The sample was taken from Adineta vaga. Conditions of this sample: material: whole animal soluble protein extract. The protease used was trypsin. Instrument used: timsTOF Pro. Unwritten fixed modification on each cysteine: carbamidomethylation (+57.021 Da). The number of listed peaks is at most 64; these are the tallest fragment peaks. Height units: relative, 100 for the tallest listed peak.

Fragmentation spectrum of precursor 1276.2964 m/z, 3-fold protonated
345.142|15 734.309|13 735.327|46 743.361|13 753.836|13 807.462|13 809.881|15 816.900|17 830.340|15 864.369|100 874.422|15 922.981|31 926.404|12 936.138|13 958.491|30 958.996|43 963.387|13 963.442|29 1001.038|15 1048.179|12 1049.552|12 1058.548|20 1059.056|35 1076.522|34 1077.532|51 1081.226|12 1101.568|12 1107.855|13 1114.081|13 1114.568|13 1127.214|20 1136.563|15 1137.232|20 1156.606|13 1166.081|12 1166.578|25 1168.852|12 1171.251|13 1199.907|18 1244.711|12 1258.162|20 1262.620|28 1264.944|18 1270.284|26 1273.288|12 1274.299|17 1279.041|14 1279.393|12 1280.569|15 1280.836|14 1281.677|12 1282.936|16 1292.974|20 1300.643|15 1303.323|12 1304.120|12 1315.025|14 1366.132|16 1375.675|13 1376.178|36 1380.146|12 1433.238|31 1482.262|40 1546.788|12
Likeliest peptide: WIHCFEDVTAIIFIVALSEYDQVLVEDETTNR selected as M+1 75%
Observed mass: 3825.867 Da (M+1 peak)
Peak identities: 735.327 y6, 864.369 y7, 963.442 y8, 1076.522 y9, 743.361 b12++, 816.900 b13++, 922.981 b15++, 958.491 b16++, 1058.548 b18++, 1375.675 b23++, 1049.552 b18-H2O++, 1114.081 b19-H2O++, 1270.284 prec-NH3+++, 958.996 b16++ 13C, 1059.056 b18++ 13C, 1077.532 y9 13C, 1376.178 b23++ 13C